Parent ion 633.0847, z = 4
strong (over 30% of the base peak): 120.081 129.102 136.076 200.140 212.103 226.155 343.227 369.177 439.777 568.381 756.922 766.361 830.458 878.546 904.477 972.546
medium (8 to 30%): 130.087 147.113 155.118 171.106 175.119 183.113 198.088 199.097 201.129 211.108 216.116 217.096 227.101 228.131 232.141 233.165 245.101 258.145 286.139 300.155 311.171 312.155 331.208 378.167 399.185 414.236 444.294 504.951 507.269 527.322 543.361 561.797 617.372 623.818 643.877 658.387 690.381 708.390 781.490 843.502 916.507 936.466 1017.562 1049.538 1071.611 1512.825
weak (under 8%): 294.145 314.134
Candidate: NLDEDGLIFPESKVEGKDVLVGR [99%]
Calculated mass: 2528.3122 Da
Share of listed intensity explained: 38%
Cleavages seen: 14 of 22
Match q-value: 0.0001
Protein match: DNA-directed RNA polymerase subunit beta (PF1564, Q8U0M3)
Observed mass: 2528.310 Da
Labelled peaks:
mz,ion
120.08,Imm-F
175.12,y1
200.14,a2
211.11,b2-NH3
228.13,b2
232.14,y2
286.14,int(DGL)
314.13,int(PES)
331.21,y3
414.24,int(KVEG)
444.29,y4
504.95,y14+++
543.36,y5
643.88,y12++
658.39,y6
708.39,y13++
756.92,y14++
830.46,y15++
843.50,y8
936.47,b17++
972.55,y9
1071.61,y10
1512.83,y14

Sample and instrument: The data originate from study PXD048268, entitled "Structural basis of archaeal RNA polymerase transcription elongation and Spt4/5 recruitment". Organism: Pyrococcus furiosus. Experimental condition: material: His-tag affinity eluate from cell lysate; genotype: His-tagged rpoD (RNA polymerase subunit D); treatment: pulldown bait: His-tagged RNA polymerase; time: 12 hours growth; medium: half-strength SME with yeast extract, peptone, pyruvate; setting: 95 °C, anaerobic. The digesting enzyme was trypsin. Acquisition was done on Q Exactive HF.